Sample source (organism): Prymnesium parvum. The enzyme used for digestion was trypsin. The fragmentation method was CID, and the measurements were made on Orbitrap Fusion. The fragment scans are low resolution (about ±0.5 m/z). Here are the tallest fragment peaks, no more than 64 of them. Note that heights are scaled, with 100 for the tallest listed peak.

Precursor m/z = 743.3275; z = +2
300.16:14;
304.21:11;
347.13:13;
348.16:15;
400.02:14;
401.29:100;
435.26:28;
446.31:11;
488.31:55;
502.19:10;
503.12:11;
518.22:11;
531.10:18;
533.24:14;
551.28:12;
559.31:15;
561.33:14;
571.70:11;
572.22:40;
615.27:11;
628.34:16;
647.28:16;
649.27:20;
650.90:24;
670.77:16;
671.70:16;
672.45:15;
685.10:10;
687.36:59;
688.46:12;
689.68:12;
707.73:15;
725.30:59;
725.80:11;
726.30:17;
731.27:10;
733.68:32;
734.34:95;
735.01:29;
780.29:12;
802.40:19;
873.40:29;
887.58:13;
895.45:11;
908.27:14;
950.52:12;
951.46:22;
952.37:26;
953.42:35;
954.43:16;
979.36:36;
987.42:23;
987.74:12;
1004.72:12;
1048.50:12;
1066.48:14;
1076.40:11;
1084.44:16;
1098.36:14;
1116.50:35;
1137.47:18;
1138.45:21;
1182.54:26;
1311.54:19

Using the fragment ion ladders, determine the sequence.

For the precursor at m/z 743.3275 in charge state 2+, the neutral mass is 1484.640 Da.

y series, read from the C-terminus, beginning at water plus a proton (19.018):
y2 304.21: +285.19 = a gap that could be E + R, or V + W
y3 435.26: +131.05 = M
y4 572.22: +136.96 = H
y5 687.36: +115.14 = D
y6 873.40: +186.04 = W
y7 987.42: +114.02 = N
y8 1116.50: +129.08 = E
Step from the last y ion to MH+: 369.15 = an unresolved gap

From the N-terminus, the b series, with one proton (1.007) as its origin:
b? 1182.54: +1181.53 = an unresolved gap
b? 1311.54: +129.00 = E
Step from the last b ion to MH+ less water: 156.10 = R

The steps fix [gap 369.15]ENWDHMER, where a mass stands for residues that they leave open.

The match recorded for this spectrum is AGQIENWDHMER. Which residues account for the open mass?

AGQI weighs 369.201, for the gap of 369.15.
Calculated mass 1484.647 Da; observed 1484.640 Da.

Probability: 99%
Assigned peaks: 304.21 (y2), 435.26 (y3), 572.22 (y4), 615.27 (y9^2), 687.36 (y5), 688.46 (y5 M+1), 734.34 (prec-18^2), 873.40 (y6), 987.42 (y7), 1116.50 (y8), 1182.54 (b10), 1311.54 (b11)